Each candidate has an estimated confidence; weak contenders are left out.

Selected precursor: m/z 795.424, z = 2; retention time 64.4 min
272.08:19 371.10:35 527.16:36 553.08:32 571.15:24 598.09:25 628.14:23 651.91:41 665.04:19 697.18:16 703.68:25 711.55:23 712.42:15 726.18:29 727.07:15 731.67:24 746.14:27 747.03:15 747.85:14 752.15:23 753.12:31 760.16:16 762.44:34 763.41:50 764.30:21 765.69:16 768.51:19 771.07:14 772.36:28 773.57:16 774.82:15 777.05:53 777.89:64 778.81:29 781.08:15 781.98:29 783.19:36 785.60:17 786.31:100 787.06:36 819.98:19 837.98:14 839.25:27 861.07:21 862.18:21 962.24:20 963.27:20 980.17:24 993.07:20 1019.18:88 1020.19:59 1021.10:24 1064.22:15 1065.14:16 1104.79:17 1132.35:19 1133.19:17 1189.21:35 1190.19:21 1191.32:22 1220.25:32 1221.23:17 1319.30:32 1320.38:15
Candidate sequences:
1. TSVLGLGTDEDLLTR | high
Mods: none
Elemental formula: C67H116N18O26
Matched intensity: 33%
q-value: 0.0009
Stretches of unproven order: T1-V3, E10-R15
Annotation:
  786.31 p-H2O^2
  1019.18 y9
  1020.19 y9 13C
  651.91 y12^2
  787.06 p-NH3^2
  1189.21 y11
  553.08 b6-H2O
  746.14 y6
  571.15 b6
  628.14 b7
  861.07 y7
  1190.19 y11 13C
  962.24 y8
  1132.35 y10
  1133.19 y10 13C
  747.03 y6 13C

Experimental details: The sample was digested using trypsin. Fragmented by CID. MS2 resolution: low (0.5 m/z tolerance).